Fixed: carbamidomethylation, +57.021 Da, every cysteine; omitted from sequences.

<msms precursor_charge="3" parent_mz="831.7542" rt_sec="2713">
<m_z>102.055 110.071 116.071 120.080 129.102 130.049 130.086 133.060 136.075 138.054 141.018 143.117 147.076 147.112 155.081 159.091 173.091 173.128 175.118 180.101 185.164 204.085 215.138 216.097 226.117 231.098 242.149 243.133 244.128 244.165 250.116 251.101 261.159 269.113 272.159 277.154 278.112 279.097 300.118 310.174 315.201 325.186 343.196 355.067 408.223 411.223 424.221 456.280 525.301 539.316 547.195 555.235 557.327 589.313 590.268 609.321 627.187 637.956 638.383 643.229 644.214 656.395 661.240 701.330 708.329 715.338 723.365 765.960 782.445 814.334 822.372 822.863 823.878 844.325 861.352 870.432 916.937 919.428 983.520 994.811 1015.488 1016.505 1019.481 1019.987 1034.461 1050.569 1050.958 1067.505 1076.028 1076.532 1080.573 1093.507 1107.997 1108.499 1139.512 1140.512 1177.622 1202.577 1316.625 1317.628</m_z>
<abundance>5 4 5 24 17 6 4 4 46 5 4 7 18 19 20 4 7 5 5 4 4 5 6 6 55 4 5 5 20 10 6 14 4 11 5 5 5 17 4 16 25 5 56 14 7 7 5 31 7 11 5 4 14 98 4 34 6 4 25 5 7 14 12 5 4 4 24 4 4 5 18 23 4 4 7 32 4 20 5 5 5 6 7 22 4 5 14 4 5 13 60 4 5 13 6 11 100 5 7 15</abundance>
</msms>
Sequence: ATAVITVTDTNDNPPIFNPTTYK
Chance of being right: 0.99
Runners-up: -
Formula: C111H173N27O38
Calculated monoisotopic mass: 2492.2435 Da
Matched intensity: 66%
Cleavages seen: 16 of 22
Peak identities:
* 1177.622 = y10
* 589.313 = y10 2+
* 1080.573 = y9
* 343.196 = b4
* 226.117 = b3-H2O
* 136.075 = imm(Y)
* 609.321 = y5
* 870.432 = y7
* 456.280 = b5
* 315.201 = a4
* 638.383 = b7-H2O
* 120.080 = imm(F)
* 723.365 = y6
* 919.428 = y16 2+
* 155.081 = b2-H2O
* 244.128 = b3
* 147.112 = y1
* 147.076 = y2-NH3 2+
* 129.102 = y1-H2O
* 310.174 = y2
* 656.395 = b7
* 557.327 = b6
* 1076.532 = y19 2+ 13C
* 539.316 = b6-H2O
* 173.091 = b2
* 1316.625 = b13
* 411.223 = y3
* 1019.481 = y18 2+
* 216.097 = internal TN
* 215.138 = internal IT
* 1076.028 = y19 2+
* 1202.577 = b12
* 272.159 = internal TAV
* 325.186 = b4-H2O
* 983.520 = y8
* 261.159 = internal IF
* 130.086 = y1-NH3

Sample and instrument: Sample origin: Homo sapiens. The study characterizes chondroitin sulfate linkage and heavy-chain cross-linkage region glycopeptides of the inter-alpha-trypsin inhibitor complex (bikunin) from human plasma, urine and cerebrospinal fluid. Tryptic glycopeptides were enriched by strong anion exchange with stepwise NaCl elution, partially depolymerized with chondroitinase ABC, and analyzed by LC-MS/MS under varying HCD conditions, including sodium adduct analysis and beta elimination. Peptides were fragmented with HCD.